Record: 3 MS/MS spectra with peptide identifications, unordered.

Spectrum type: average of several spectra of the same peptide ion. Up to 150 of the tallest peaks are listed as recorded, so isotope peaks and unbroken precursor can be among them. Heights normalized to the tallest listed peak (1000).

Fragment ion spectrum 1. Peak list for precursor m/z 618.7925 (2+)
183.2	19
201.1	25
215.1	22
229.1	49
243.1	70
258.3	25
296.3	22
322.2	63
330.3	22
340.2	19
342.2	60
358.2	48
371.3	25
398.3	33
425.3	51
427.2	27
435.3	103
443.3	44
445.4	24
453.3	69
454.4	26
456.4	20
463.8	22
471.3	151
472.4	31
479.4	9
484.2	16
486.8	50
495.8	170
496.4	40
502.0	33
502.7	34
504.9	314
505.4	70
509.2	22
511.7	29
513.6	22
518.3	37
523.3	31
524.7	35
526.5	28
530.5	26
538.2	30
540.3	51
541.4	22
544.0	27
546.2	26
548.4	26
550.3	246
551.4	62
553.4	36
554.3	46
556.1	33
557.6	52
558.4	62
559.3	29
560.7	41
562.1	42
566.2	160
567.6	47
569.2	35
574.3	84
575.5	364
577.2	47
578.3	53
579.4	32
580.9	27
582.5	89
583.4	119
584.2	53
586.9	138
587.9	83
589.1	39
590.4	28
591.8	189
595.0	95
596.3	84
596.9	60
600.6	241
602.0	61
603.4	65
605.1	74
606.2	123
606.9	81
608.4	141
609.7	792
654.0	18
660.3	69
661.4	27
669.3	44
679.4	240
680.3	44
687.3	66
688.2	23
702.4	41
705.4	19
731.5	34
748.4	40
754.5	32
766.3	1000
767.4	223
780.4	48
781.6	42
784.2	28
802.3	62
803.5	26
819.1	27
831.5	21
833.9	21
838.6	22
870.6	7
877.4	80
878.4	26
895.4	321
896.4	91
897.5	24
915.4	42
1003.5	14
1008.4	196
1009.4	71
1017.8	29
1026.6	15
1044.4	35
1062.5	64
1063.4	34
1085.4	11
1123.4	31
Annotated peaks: 322.2 [y2 +M[+15.9949]R], 435.3 [y3 +L], 550.3 [y4 +D], 679.4 [y5 +E], 766.3 [y6 +S], 895.4 [y7 +E], 1008.4 [y8 +L], 504.9 [y8^2], 229.1 [b2 +LD], 342.2 [b3 +L], 471.3 [b4 +E], 558.4 [b5 +S], 687.3 [b6 +E], 802.3 [b7 +D], 915.4 [b8 +L], 1062.5 [b9 +M[+15.9949]], 748.4 [y6-H2O], 877.4 [y7-H2O], 495.8 [y8-H2O^2], 453.3 [b4-H2O], 540.3 [b5-H2O], 669.3 [b6-H2O], 443.3 [a4], 609.7 [precursor-H2O^2], 454.4 [b4-H2O+i], 472.4 [b4+i], 541.4 [b5-H2O+i], 551.4 [y4+i], 559.3 [b5+i], 680.3 [y5+i], 688.2 [b6+i], 767.4 [y6+i], 896.4 [y7+i], 1009.4 [y8+i], 1063.4 [b9+i]
ID: LDLESEDLM[+15.9949]R (0.99)
Calculated monoisotopic mass: 1235.5704 Da; Intensity explained: 52%

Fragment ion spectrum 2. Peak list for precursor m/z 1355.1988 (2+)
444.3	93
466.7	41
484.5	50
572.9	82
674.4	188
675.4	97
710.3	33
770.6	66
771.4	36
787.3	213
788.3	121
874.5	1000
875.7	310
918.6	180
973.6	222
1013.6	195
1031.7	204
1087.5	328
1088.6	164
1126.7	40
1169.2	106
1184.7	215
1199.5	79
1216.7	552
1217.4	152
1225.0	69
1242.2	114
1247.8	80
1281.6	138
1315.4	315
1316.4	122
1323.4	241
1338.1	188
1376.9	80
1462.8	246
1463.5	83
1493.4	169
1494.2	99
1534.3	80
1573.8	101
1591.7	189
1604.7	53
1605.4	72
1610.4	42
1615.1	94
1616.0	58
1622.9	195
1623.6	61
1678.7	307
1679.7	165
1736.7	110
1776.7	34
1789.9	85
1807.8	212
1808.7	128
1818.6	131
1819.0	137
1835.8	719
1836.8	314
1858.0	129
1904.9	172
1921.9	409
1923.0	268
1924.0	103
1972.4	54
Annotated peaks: 444.3 [y4], 674.4 [y6 +TE], 787.3 [y7 +L], 874.5 [y8 +S], 973.6 [y9 +V], 1087.5 [y10 +N], 1216.7 [y11 +E], 1315.4 [y12 +V], 1462.8 [y13 +M[+15.9949]], 1591.7 [y14 +E], 1678.7 [y15 +S], 1807.8 [y16 +E], 1921.9 [y17 +N], 1184.7 [y21^2], 1242.2 [y22^2 +D], 1031.7 [b9], 1247.8 [b11 +SE], 1622.9 [b14 +M[+15.9949]VE], 1736.7 [b15 +N], 1835.8 [b16 +V], 1199.5 [y11-NH3], 1573.8 [y14-H2O], 1789.9 [y16-H2O], 1013.6 [b9-H2O], 1604.7 [b14-H2O], 1904.9 [b17-H2O or y17-NH3], 1088.6 [y10+i], 1316.4 [y12+i], 1679.7 [y15+i], 1808.7 [y16+i], 1836.8 [b16+i]
ID: LLDYGLLNESEM[+15.9949]VENVSLTEAIIK (0.99)
Calculated monoisotopic mass: 2708.3830 Da; Intensity explained: 67%

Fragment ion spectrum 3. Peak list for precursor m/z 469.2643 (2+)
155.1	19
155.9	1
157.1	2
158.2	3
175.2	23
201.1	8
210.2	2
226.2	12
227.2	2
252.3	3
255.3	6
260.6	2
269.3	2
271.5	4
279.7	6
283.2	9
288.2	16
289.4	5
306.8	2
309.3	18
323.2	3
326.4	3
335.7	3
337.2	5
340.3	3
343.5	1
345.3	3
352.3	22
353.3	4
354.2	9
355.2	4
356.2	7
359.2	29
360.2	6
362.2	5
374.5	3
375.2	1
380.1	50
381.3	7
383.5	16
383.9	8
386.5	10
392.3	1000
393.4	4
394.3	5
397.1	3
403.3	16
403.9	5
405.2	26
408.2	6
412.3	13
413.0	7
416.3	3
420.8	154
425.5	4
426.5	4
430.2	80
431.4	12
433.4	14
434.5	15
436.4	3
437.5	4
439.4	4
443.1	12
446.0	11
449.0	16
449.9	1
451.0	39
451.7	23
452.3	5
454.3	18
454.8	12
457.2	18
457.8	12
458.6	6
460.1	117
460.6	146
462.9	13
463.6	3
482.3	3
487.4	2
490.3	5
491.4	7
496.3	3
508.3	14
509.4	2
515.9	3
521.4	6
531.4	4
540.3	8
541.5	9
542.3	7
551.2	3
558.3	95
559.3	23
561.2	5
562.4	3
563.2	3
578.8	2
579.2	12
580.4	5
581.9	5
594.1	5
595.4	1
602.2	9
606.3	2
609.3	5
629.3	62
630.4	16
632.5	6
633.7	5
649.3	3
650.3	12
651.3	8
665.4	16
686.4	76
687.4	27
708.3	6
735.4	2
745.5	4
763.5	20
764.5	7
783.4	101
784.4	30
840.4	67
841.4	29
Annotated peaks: 175.2 [y1 +R], 359.2 [y3 +AL], 430.2 [y4 +A], 558.3 [y5 +Q], 629.3 [y6 +A], 686.4 [y7 +G], 783.4 [y8 +P], 392.3 [y8^2], 840.4 [y9 +G], 420.8 [y9^2], 380.1 [b5], 460.1 [precursor-H2O^2], 360.2 [y3+i], 381.3 [b5+i], 431.4 [y4+i], 559.3 [y5+i], 630.4 [y6+i], 687.4 [y7+i], 784.4 [y8+i], 841.4 [y9+i]
ID: PGPGAQAALR (0.99)
Calculated monoisotopic mass: 936.5141 Da; Intensity explained: 68%

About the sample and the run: The sample was prepared from Schizosaccharomyces pombe. The data were collected using CID fragmentation. Fragment masses are of low resolution, good to about 0.5 m/z.